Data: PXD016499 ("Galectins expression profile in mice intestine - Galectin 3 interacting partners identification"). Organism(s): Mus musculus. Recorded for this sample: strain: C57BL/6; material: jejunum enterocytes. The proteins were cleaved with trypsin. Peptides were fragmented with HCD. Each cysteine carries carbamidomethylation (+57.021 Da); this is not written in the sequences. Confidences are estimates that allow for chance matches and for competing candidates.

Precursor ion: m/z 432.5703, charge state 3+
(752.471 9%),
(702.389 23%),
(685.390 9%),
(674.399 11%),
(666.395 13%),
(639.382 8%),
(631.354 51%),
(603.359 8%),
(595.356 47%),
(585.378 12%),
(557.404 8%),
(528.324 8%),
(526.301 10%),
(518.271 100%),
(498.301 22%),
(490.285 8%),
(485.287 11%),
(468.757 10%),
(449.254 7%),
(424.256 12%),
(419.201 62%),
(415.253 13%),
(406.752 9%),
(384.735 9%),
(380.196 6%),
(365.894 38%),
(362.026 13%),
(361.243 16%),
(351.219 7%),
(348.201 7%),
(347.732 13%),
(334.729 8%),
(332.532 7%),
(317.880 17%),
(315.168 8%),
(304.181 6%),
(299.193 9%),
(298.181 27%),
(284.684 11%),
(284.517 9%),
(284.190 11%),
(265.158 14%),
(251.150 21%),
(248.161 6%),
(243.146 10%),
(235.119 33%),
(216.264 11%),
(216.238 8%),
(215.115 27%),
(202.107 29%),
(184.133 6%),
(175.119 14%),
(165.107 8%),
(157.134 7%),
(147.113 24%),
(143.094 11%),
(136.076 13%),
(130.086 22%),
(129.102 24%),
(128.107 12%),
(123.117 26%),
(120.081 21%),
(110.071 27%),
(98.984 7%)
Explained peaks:
147.113: y1 +K
248.161: y2 +T
361.243: y3 +L
498.301: y4 +H
595.356: y5 +P
298.181: y5²⁺
666.395: y6 +A
315.168: b3 +SNI
129.102: y1-H2O
130.086: y1-NH3
110.071: H immonium
What it could be:
  SNITDVAPHLTK | 99%
Calculated mass: 1294.6881 Da
Precursor error: +0.7 ppm
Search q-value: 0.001
Protein's organism: Mus musculus
Stretches of unproven order: S1-I3, T4-V6